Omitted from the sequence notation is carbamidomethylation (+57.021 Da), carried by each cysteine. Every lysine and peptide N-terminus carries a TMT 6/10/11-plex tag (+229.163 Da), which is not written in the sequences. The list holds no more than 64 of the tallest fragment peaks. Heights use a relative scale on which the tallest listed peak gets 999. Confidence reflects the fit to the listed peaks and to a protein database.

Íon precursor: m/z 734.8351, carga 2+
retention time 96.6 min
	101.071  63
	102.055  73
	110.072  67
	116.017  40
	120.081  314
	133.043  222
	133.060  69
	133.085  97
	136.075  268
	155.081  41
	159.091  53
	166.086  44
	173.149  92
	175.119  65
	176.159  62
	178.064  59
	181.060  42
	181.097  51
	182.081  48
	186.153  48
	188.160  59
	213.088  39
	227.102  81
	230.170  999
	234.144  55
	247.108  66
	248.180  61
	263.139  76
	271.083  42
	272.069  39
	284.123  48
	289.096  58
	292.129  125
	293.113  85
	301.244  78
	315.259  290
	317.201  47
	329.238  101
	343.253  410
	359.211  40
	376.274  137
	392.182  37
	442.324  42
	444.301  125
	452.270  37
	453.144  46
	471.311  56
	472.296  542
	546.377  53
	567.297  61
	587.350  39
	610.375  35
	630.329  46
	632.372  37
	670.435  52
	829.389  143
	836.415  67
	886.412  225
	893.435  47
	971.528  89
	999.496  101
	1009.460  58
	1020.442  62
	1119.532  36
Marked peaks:
101.071 → Imm-Q
120.081 → Imm-F
133.043 → Imm-C(cam)
136.075 → Imm-Y
182.081 → y1
230.170 → tag ion
292.129 → y2-H2O
293.113 → y2-NH3
317.201 → b1
452.270 → a2
453.144 → y3-NH3
567.297 → b3
829.389 → b5
886.412 → b6
999.496 → b7
Candidate: SYSFDGLCQY 85%
Theoretical neutral mass: 1467.6543 Da
Precursor mass error: +0.9 ppm
Share of listed intensity explained: 41%
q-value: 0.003
Protein match: VWFD domain-containing protein (F6WJD5)
Protein positions: 852-861
Neutral mass: 1467.656 Da
Termini: one end was not made by the enzyme
Order not fixed by the main ion series: Y2-S3, F4-D5, C8-Q9

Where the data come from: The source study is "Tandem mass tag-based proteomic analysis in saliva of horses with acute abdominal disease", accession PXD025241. This sample is of Equus caballus origin. The sample: material: saliva; mixed conditions: acute abdominal disease and healthy horses with pooled internal standard. Proteins were cut into peptides with trypsin. The experiment used Q Exactive Plus as its mass spectrometer.